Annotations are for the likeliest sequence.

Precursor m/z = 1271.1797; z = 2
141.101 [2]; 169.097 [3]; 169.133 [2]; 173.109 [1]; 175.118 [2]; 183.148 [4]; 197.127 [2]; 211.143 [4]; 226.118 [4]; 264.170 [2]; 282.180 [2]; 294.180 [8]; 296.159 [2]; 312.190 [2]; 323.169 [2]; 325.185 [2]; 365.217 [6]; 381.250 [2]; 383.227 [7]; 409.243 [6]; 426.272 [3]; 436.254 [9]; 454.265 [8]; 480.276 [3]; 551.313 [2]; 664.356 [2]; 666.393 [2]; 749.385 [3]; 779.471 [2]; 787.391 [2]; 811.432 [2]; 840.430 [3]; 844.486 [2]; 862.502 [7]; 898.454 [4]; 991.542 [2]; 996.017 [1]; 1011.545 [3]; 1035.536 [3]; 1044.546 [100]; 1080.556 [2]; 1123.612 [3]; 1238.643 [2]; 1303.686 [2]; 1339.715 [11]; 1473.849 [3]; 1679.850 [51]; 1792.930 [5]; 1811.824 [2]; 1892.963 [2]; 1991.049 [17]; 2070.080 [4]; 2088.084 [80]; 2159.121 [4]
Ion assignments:
  175.118 y1
  664.356 y6
  811.432 y7
  898.454 y8
  1011.545 y9
  1339.715 y12
  1679.850 y15
  840.430 y15++
  1792.930 y16
  1991.049 y18
  996.017 y18++
  2088.084 y19
  1044.546 y19++
  2159.121 y20
  169.097 b2
  282.180 b3
  383.227 b4
  454.265 b5
  551.313 b6
  862.502 b9
  1303.686 b13
  2070.080 y19-H2O
  1035.536 y19-H2O++
  264.170 b3-H2O
  365.217 b4-H2O
  436.254 b5-H2O
  844.486 b9-H2O
  141.101 a2
  426.272 a5
  183.148 internal PI-CO
  211.143 internal PI
  226.118 internal PQ
  294.180 internal PIT-H2O
  296.159 internal PPT
  312.190 internal PIT
  409.243 internal PPTL
  480.276 internal PITAP
Sequences that fit:
  APITAPPTLPQDTNLLSFSLSTTR - 0.99
Precursor error: -1.5 ppm
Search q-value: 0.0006

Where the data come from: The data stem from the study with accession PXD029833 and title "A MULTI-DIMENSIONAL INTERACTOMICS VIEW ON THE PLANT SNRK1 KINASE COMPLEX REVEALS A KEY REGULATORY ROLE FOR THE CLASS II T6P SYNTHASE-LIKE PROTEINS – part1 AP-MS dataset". The sample was prepared from Arabidopsis thaliana. Protein digestion was performed with trypsin.